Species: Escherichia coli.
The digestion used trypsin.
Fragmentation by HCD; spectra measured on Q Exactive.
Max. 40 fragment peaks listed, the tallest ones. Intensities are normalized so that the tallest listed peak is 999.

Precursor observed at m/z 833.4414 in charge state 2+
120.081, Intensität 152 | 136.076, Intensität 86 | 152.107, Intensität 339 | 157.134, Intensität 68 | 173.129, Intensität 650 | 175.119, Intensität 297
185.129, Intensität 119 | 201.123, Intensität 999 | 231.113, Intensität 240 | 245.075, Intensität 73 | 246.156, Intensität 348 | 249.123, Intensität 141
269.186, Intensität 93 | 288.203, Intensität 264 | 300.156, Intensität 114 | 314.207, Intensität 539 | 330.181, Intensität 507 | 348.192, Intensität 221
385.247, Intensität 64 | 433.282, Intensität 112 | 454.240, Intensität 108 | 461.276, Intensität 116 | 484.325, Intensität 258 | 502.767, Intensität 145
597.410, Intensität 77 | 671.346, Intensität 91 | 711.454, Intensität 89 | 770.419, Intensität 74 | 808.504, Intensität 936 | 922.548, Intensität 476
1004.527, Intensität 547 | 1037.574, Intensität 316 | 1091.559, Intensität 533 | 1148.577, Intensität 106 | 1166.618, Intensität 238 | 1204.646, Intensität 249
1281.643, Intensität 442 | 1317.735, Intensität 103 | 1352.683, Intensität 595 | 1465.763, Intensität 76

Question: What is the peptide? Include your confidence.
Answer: SLIADEDNPNLK[Crotonyl]LR [99%]

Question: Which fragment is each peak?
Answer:
y1 +R	175.119
y2 +L	288.203
y3 +K[Crotonyl]	484.325
y4 +L	597.410
y5 +N	711.454
y6 +P	808.504
y7 +N	922.548
y8 +D	1037.574
y9 +E	1166.618
y10 +D	1281.643
y11 +A	1352.683
y12 +I	1465.763
b2 +SL	201.123
b3 +I	314.207
b4 +A	385.247
a2	173.129
int. IA-CO	157.134
int. IA	185.129
int. DE	245.075
int. IAD	300.156

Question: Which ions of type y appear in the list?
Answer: y1, y2, y3, y4, y5, y6, y7, y8, y9, y10, y11 and y12.